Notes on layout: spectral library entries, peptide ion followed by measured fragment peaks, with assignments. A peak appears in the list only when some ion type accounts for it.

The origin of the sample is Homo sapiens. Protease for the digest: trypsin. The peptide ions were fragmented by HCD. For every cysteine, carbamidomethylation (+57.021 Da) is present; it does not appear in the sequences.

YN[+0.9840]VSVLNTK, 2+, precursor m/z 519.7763
(129.102 | 5) (y1-H2O+)
(130.086 | 5) (y1-NH3+)
(136.076 | 100) (Imm-Y)
(147.112 | 7) (y1+)
(159.113 | 5) (int. VS-CO)
(187.108 | 14) (int. VS)
(215.102 | 1) (int. N[+0.9840]V)
(216.097 | 3) (int. NT)
(228.134 | 5) (int. LN)
(230.149 | 2) (y2-H2O+)
(248.160 | 12) (y2+)
(251.102 | 46) (a2+)
(262.071 | 1) (b2-NH3+)
(268.165 | 4) (int. VSV-H2O)
(279.097 | 80) (b2+)
(284.125 | 5) (int. N[+0.9840]VS-H2O)
(286.175 | 2) (int. VSV)
(300.190 | 1) (int. SVL)
(302.134 | 3) (int. N[+0.9840]VS)
(327.203 | 1) (int. VLN)
(329.182 | 4) (int. LNT)
(344.192 | 4) (y3-H2O+)
(345.175 | 11) (y3-NH3+)
(350.167 | 1) (a3+)
(362.203 | 30) (y3+)
(378.164 | 4) (b3+)
(401.202 | 1) (int. N[+0.9840]VSV)
(414.234 | 1) (int. SVLN)
(447.185 | 6) (b4-H2O+)
(457.277 | 3) (y4-H2O+)
(458.259 | 6) (y4-NH3+)
(465.195 | 1) (b4+)
(475.286 | 34) (y4+)
(574.356 | 22) (y5+)
(643.375 | 7) (y6-H2O+)
(661.387 | 81) (y6+)
(742.446 | 4) (y7-H2O+)
(760.455 | 55) (y7+)
(857.477 | 1) (y8-H2O+)
(875.482 | 32) (y8+)
Certainty: confident

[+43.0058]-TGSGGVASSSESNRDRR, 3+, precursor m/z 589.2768
(131.081 | 5) (int. AS-CO)
(141.066 | 3) (int. AS-H2O)
(145.061 | 47) (b1+)
(157.109 | 1) (y1-H2O+)
(159.076 | 14) (int. AS)
(166.114 | 16) (y2++)
(175.119 | 30) (y1+)
(184.072 | 32) (b2-H2O+)
(202.082 | 11) (b2+)
(246.108 | 6) (int. ASS)
(259.103 | 2) (int. GSGG)
(261.120 | 14) (a3+)
(271.104 | 3) (b3-H2O+)
(289.114 | 9) (b3+)
(328.124 | 10) (b4-H2O+)
(331.220 | 15) (y2+)
(346.136 | 3) (b4+)
(393.210 | 2) (y6-H2O++)
(402.212 | 2) (y6++)
(403.157 | 20) (b5+)
(474.232 | 5) (a6+)
(493.239 | 8) (y14+++)
(502.226 | 3) (b6+)
(510.249 | 2) (y8++)
(522.250 | 18) (y15+++)
(522.585 | 19) (y15+++ 13C)
(541.260 | 24) (y16+++)
(544.765 | 3) (y9-H2O++)
(553.767 | 7) (y9++)
(583.273 | 16) (precursor-H2O+++)
(583.603 | 30) (precursor-NH3+++)
(597.284 | 30) (y10++)
(623.796 | 38) (y11-H2O++)
(632.803 | 100) (y11++)
(673.331 | 6) (y12-H2O++)
(673.833 | 9) (y12-H2O++ 13C)
(682.334 | 20) (y12++)
(701.842 | 12) (y13-H2O++)
(710.848 | 44) (y13++)
(730.352 | 30) (y14-H2O++)
(739.359 | 77) (y14++)
(773.866 | 11) (y15-H2O++)
(774.370 | 12) (y15-H2O++ 13C)
(782.875 | 35) (y15++)
(802.378 | 38) (y16-H2O++)
(811.384 | 85) (y16++)
Certainty: confident

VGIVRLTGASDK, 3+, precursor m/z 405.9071
(101.072 | 4) (int. GA-CO)
(101.108 | 2) (Imm-K)
(129.066 | 2) (int. GA)
(129.102 | 43) (a2+)
(130.086 | 35) (y1-NH3+)
(143.118 | 10) (int. GI-CO)
(147.113 | 52) (y1+)
(157.097 | 7) (b2+)
(171.113 | 4) (int. GI)
(244.130 | 3) (y2-H2O+)
(262.140 | 13) (y2+)
(349.172 | 8) (y3+)
(420.209 | 2) (y4+)
(424.235 | 3) (y8++)
(426.281 | 4) (int. GIVR)
(464.766 | 2) (y9-H2O++)
(473.769 | 19) (y9++)
(477.230 | 5) (y5+)
(521.307 | 2) (y10-H2O++)
(530.312 | 18) (y10++)
(549.817 | 7) (y11-H2O++)
(558.822 | 100) (y11++)
(578.277 | 3) (y6+)
(691.361 | 3) (y7+)
(946.534 | 2) (y9+)
Certainty: confident

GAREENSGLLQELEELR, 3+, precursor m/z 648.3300
(101.072 | 39) (a2+)
(102.055 | 50) (Imm-E)
(112.087 | 12) (Imm-R-NH3)
(129.066 | 18) (b2+)
(158.092 | 18) (y1-NH3+)
(175.119 | 100) (y1+)
(240.134 | 10) (int. SGL-H2O)
(258.146 | 11) (int. SGL)
(288.203 | 29) (y2+)
(417.251 | 15) (y3+)
(546.290 | 23) (y4+)
(659.373 | 39) (y5+)
(788.417 | 34) (y6+)
(801.343 | 42) (b8+)
(886.437 | 30) (a9+)
(899.452 | 25) (y7-NH3+)
(914.432 | 50) (b9+)
(916.474 | 42) (y7+)
(1027.507 | 13) (b10+)
Certainty: confident

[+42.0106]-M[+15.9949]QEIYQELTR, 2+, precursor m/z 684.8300
(136.077 | 10) (Imm-Y)
(162.059 | 3) (a1+)
(175.120 | 11) (y1+)
(190.054 | 35) (b1+)
(197.130 | 3) (int. LT-H2O)
(215.140 | 3) (int. LT)
(230.115 | 4) (int. QE-CO)
(240.099 | 18) (int. QE-H2O)
(258.110 | 25) (int. QE)
(276.168 | 13) (y2+)
(292.130 | 3) (int. YQ)
(318.114 | 12) (b2+)
(353.184 | 3) (int. QEI-H2O)
(371.195 | 7) (int. QEI)
(383.158 | 4) (b3-CH4SO+)
(389.253 | 12) (y3+)
(396.700 | 3) (y6-NH3++)
(405.217 | 3) (y6++)
(421.171 | 3) (int. YQE)
(447.157 | 23) (b3+)
(518.297 | 20) (y4+)
(534.258 | 2) (int. QEIY)
(560.241 | 4) (b4+)
(581.302 | 19) (y9-H2O++)
(629.332 | 4) (y5-NH3+)
(646.357 | 36) (y5+)
(652.832 | 4) (precursor-CH4SO++)
(791.411 | 2) (y6-H2O+)
(792.393 | 4) (y6-NH3+)
(809.420 | 100) (y6+)
(905.485 | 3) (y7-NH3+)
(922.505 | 39) (y7+)
(1033.544 | 2) (y8-H2O+)
(1051.548 | 21) (y8+)
(1161.593 | 2) (y9-H2O+)
(1162.586 | 9) (y9-NH3+)
(1179.607 | 27) (y9+)
Certainty: confident

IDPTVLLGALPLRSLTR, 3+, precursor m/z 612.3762
(171.113 | 24) (int. LG)
(175.119 | 6) (y1+)
(181.097 | 18) (int. PT-H2O)
(199.108 | 28) (int. PT)
(201.123 | 27) (a2+)
(229.118 | 19) (b2+)
(298.176 | 24) (a3+)
(383.267 | 5) (int. VLLG)
(411.259 | 8) (int. PTVL)
(536.337 | 9) (y15+++)
(542.336 | 100) (y10++)
(598.876 | 97) (y11++)
(655.419 | 96) (y12++)
(704.954 | 63) (y13++)
(746.470 | 5) (y14-H2O++)
(755.478 | 73) (y14++)
(794.994 | 5) (y15-H2O++)
(804.002 | 96) (y15++)
(861.513 | 8) (y16++)
Certainty: confident